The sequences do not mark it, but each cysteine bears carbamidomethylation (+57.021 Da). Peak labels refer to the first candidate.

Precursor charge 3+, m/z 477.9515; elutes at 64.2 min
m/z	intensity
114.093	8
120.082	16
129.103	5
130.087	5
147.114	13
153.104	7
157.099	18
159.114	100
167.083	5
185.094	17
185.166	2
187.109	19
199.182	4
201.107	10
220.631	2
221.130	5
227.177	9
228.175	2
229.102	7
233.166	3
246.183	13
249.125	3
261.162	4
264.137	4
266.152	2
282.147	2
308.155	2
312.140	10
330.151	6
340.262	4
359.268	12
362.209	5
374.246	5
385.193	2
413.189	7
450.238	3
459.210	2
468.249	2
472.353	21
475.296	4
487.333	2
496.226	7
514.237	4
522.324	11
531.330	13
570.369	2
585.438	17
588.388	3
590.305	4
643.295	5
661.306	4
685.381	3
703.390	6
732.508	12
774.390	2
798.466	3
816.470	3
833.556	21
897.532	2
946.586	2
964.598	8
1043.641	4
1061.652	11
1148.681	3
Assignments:
120.082  imm F
129.103  y1-H2O
130.087  y1-NH3
147.114  y1
157.099  int(PS-CO)
159.114  a2
167.083  int(PS-H2O)
185.094  int(PS)
187.109  b2
199.182  int(LL-CO)
201.107  int(PM-CO)
221.130  int(TF-CO)
227.177  int(LL)
228.175  y2-H2O
229.102  int(PM)
233.166  int(FL-CO)
246.183  y2
249.125  int(TF)
261.162  int(FL)
264.137  int(PSP-H2O)
266.152  b3-H2O
282.147  int(PSP)
312.140  int(PMT-H2O)
330.151  int(PMT)
340.262  int(LLL)
359.268  y3
362.209  int(TFL)
374.246  int(FLL)
413.189  int(PSPM)
450.238  b5-H2O
468.249  b5
472.353  y4
475.296  int(TFLL)
487.333  int(FLLL)
514.237  int(PSPMT)
522.324  y9-H2O++
531.330  y9++
585.438  y5
590.305  int(PMTFL)
661.306  int(PSPMTF)
703.390  int(PMTFLL)
732.508  y6
833.556  y7
946.586  y8-H2O
964.598  y8
1043.641  y9-H2O
1061.652  y9
1148.681  y10
Top candidate: SVPSPMTFLLLVK
Conf.: firm, 99%
Other candidates: nothing close
Mods: none | Chemical formula: C68H114N14O17S | Monoisotopic mass: 1430.8207 Da | Error: +8.3 ppm | Explained intensity: 90% | Bond coverage: 11 of 12 | Protein's organism: Homo sapiens | Residues the ladder does not order: S1-V2

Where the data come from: Origin (species): Homo sapiens. Protease used: trypsin. Peptides were fragmented with HCD.